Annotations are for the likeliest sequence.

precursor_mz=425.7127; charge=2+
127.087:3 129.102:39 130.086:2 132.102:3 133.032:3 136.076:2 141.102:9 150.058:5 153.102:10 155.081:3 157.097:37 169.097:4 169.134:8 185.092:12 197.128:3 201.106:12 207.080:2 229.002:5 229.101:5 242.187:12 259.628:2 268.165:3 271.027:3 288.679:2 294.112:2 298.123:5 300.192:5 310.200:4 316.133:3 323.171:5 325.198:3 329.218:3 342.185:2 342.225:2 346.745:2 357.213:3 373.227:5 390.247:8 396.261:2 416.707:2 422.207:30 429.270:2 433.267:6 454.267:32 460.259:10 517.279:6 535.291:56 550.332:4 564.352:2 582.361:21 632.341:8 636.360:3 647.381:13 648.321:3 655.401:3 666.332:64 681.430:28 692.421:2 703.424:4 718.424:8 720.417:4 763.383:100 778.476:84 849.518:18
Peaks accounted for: 150.058 -> y(1) +M; 207.080 -> y(2) +G; 294.112 -> y(3) +S; 422.207 -> y(4) +K; 535.291 -> y(5) +L; 666.332 -> y(6) +M; 763.383 -> y(7) +P; 185.092 -> b(2) +SP; 316.133 -> b(3) +M; 517.279 -> y(5)-H2O; 648.321 -> y(6)-H2O; 298.123 -> b(3)-H2O; 342.185 -> b(7)-H2O²⁺; 157.097 -> a(2); 416.707 -> precursor-H2O²⁺; 201.106 -> int PM-CO; 229.101 -> int PM; 242.187 -> int LK; 329.218 -> int LKS; 373.227 -> int MLK; 460.259 -> int MLKS
Best candidate: SPMLKSGM
Estimated probability: 0.99
Alternative assignments: none close
Formula: C35H63N9O11S2 | Bonds covered: 7 of 7 | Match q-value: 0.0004 | Source protein: Serine/arginine repetitive matrix protein 2 (SRRM2, Q9UQ35)
Likely co-fragmented peptide: APVKPGPAL [z=2] - 132.102 -> y(1); 169.097 -> b(2); 268.165 -> b(3); 300.192 -> y(3); 357.213 -> y(4); 396.261 -> b(4); 454.267 -> y(5); 550.332 -> b(6); 582.361 -> y(6); 681.430 -> y(7); 718.424 -> b(8)

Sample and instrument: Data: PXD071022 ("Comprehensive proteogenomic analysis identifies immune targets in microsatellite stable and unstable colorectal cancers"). The biological material was derived from Homo sapiens. Experimental condition: material: primary tumor tissue (colon); clinical group: colorectal adenocarcinoma; extract: HLA class I peptides (W6/32 immunoprecipitation). Digestion protocol: none (no protease). Note that the instrument was Orbitrap Ascend.